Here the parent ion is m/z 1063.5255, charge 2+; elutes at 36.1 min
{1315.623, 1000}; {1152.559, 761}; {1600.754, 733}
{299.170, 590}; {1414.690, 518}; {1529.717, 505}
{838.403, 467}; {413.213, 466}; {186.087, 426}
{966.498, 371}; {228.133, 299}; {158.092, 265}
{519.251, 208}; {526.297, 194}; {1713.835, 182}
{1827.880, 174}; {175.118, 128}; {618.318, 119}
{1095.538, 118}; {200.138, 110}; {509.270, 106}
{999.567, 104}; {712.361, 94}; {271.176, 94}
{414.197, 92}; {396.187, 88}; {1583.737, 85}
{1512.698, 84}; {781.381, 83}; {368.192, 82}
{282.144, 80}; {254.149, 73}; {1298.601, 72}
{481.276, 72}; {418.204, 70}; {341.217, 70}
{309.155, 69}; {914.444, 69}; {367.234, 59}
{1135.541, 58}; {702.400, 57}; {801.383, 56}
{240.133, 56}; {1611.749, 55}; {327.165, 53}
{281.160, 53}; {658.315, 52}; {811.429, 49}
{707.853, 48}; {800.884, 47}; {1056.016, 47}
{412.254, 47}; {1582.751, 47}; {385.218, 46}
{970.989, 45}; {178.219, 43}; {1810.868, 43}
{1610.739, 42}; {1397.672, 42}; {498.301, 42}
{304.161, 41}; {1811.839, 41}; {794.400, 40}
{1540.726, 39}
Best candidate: NALNIADVYGEKGYVTNER (99%)
PTMs: none | Calculated mass: 2125.0440 Da | Precursor error: -3.5 ppm | From protein: Peptidase subfamily M20A peptidase dimerisation domain protein (Fjoh_1360, A5FK78) | Residues: 279-297 | Observed mass: 2125.036 Da | Order taken from the database: N1-A2
Marked peaks: 175.118 -> y1+, 304.161 -> y2+, 418.204 -> y3+, 519.251 -> y4+, 618.318 -> y5+, 781.381 -> y6+, 838.403 -> y7+, 966.498 -> y8+, 1095.538 -> y9+, 1152.559 -> y10+, 1315.623 -> y11+, 658.315 -> y11++, 1414.690 -> y12+, 707.853 -> y12++, 1529.717 -> y13+, 1600.754 -> y14+, 800.884 -> y14++, 1713.835 -> y15+, 1827.880 -> y16+, 914.444 -> y16++, 970.989 -> y17++, 186.087 -> b2+, 299.170 -> b3+, 413.213 -> b4+, 526.297 -> b5+, 712.361 -> b7+, 811.429 -> b8+, 1135.541 -> y10-NH3+, 1298.601 -> y11-NH3+, 1397.672 -> y12-NH3+, 1512.698 -> y13-NH3+, 1582.751 -> y14-H2O+, 1583.737 -> y14-NH3+, 1810.868 -> y16-NH3+, 281.160 -> b3-H2O+, 282.144 -> b3-NH3+, 396.187 -> b4-NH3+, 509.270 -> b5-NH3+, 794.400 -> b8-NH3+, 158.092 -> a2+, 271.176 -> a3+, 385.218 -> a4+, 498.301 -> a5+, 200.138 -> internal LN-CO, 228.133 -> internal LN, 341.217 -> internal LNI, 412.254 -> internal ALNI, 414.197 -> internal NIAD, 801.383 -> y14++ 13C

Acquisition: Sampled organism(s): Flavobacterium johnsoniae UW101. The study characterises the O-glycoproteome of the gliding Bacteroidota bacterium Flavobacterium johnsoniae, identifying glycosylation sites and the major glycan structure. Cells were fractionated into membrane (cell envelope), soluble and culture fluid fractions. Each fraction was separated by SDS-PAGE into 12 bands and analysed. The sample: strain: UW101; extract: SDS-PAGE gel bands, trypsin digest. The protease used was trypsin. Spectra from Orbitrap Fusion Lumos.